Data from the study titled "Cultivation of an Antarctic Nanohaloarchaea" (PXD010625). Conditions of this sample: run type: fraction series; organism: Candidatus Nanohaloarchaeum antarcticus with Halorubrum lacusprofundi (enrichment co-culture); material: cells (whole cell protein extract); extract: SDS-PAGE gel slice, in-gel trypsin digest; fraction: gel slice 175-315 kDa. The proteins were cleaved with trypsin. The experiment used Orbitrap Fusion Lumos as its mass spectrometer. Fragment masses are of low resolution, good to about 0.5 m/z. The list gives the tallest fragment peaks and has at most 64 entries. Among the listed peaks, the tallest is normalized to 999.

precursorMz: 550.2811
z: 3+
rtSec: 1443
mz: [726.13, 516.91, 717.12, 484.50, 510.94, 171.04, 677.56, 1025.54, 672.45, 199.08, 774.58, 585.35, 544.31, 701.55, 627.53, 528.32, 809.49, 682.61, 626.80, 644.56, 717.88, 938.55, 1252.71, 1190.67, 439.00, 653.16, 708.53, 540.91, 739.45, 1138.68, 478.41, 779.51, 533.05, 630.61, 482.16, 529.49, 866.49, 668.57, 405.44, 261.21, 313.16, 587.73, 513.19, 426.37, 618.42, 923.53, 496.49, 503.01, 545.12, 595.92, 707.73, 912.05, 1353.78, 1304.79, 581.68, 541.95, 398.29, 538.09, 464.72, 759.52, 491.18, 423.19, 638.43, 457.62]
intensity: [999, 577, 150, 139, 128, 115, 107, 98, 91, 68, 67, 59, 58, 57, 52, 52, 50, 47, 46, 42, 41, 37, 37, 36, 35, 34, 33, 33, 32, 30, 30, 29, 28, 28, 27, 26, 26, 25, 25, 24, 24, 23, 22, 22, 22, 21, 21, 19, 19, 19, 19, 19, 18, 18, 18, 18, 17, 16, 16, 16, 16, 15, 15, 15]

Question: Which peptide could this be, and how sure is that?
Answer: TPPTNLSEHSGPGLNK [99%]

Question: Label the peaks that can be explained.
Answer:
199.08,b2
261.21,y2
405.44,y8++
484.50,y14+++
510.94,y15-H2O+++ or y15-NH3+++
516.91,y15+++
528.32,y5
585.35,y6
626.80,y12++
672.45,y7
677.56,y13++
717.12,y14-H2O++
726.13,y14++
774.58,y15++
809.49,y8
938.55,y9
1025.54,y10
1138.68,y11
1252.71,y12
1353.78,y13

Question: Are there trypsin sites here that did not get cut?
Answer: No missed sites.

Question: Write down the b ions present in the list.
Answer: b2.

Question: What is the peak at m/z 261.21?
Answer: The annotation at m/z 261.21 is y2, which stands for the last 2 residues (NK), charge 1+.